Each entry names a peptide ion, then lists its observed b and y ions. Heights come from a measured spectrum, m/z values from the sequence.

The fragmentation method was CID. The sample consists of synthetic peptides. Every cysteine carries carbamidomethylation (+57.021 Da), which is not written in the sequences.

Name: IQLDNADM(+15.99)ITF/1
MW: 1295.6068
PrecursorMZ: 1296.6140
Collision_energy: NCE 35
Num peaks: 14
470.261 10 b4+
527.253 30 y4+
584.304 30 b5+
642.280 20 y5+
655.341 90 b6+
713.317 30 y6+
770.368 180 b7+
827.360 130 y7+
917.403 250 b8+
942.387 50 y8+
1030.487 999 b9+
1055.471 290 y9+
1131.535 470 b10+
1183.530 30 y10+

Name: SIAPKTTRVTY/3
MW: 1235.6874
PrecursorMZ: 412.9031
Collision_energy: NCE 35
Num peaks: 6
201.123 80 b2+
272.160 10 b3+
434.748 10 y7++
483.274 50 y8++
518.793 999 y9++
528.314 20 b10++

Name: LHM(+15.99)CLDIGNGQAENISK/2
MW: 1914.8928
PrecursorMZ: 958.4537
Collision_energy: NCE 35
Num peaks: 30
398.186 125 b3+
461.272 125 y4+
558.216 50 b4+
590.314 75 y5+
661.352 175 y6+
663.800 25 b12++
671.300 225 b5+
728.321 50 b13++
785.343 75 b14++
786.327 599 b6+
789.410 50 y7+
833.382 150 y15++
841.885 125 b15++
846.432 225 y8+
885.401 100 b16++
899.411 624 b7+
901.912 175 y16++
1017.496 999 y10+
1070.476 150 b9+
1127.497 50 b10+
1130.580 649 y11+
1245.607 375 y12+
1255.556 175 b11+
1326.593 100 b12+
1358.691 100 y13+
1455.635 175 b13+
1518.722 200 y14+
1569.678 50 b14+
1665.757 300 y15+
1682.762 125 b15+

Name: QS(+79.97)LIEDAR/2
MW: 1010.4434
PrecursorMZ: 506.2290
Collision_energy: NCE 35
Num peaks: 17
175.119 90 y1+
245.616 30 y4++
246.156 719 y2+
296.064 30 b2+
302.158 20 y5++
358.701 20 y6++
361.183 410 y3+
409.148 30 b3+
442.200 30 y7++
490.226 999 y4+
522.232 50 b4+
603.310 210 y5+
651.275 110 b5+
716.394 40 y6+
766.302 290 b6+
837.339 10 b7+
883.392 10 y7+